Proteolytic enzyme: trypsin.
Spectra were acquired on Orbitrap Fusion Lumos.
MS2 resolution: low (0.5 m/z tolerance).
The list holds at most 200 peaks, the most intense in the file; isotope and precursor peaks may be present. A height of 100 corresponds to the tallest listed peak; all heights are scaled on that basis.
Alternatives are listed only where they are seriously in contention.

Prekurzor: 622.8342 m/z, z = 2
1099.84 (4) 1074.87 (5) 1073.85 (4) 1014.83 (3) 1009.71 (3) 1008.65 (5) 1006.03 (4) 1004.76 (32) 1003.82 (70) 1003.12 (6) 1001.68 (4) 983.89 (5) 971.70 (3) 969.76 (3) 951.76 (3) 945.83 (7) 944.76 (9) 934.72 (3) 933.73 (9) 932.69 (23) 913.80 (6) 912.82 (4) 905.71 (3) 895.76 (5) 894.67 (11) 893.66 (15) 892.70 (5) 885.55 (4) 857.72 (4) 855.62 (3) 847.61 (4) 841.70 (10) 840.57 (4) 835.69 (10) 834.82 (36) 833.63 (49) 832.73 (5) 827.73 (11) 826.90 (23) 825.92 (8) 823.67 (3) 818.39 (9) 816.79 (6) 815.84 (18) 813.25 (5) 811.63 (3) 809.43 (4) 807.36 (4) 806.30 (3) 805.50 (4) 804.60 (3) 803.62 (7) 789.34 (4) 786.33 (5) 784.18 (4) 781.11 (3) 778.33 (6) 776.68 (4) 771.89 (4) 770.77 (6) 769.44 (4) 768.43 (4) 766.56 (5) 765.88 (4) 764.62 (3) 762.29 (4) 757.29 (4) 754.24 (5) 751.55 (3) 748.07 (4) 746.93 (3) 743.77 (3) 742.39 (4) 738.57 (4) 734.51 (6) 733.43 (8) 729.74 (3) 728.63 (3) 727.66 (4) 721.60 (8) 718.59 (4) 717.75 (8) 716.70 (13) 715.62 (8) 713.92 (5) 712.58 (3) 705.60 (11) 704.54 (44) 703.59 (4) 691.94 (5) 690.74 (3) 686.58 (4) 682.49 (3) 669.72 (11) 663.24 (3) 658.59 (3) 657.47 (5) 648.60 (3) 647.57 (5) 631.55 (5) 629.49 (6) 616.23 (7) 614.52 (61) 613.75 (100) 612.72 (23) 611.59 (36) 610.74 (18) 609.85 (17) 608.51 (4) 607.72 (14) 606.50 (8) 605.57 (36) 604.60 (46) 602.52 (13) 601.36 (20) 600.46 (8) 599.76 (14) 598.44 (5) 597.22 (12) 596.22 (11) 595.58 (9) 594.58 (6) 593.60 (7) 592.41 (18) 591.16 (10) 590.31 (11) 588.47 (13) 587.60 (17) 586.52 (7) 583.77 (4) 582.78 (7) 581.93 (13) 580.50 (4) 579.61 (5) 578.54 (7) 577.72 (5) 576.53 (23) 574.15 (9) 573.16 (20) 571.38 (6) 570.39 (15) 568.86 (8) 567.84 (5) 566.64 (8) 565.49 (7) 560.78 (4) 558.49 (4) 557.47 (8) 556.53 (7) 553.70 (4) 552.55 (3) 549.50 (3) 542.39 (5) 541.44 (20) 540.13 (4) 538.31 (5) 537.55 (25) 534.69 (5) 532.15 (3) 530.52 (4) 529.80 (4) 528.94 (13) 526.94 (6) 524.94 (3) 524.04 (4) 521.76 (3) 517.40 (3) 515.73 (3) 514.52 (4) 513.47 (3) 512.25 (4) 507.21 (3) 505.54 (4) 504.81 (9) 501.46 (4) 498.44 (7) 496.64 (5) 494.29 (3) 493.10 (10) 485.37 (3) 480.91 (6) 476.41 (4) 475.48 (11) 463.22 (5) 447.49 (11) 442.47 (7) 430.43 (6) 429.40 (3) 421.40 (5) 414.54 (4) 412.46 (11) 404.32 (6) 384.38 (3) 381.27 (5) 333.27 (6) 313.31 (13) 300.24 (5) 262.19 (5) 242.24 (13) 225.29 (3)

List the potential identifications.
LQAVEGATAAASR
Estimated probability: 99%

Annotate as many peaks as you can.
{"404.32": "y4", "475.48": "y5", "576.53": "y6", "647.57": "y7", "704.54": "y8", "833.63": "y9", "932.69": "y10", "1003.82": "y11", "242.24": "b2", "313.31": "b3", "412.46": "b4", "541.44": "b5", "841.70": "b9", "629.49": "y7-H2O", "686.58": "y8-H2O", "225.29": "b2-NH3", "613.75": "precursor-H2O++", "476.41": "y5 isotope", "542.39": "b5 isotope", "577.72": "y6 isotope", "705.60": "y8 isotope", "933.73": "y10 isotope", "1004.76": "y11 isotope"}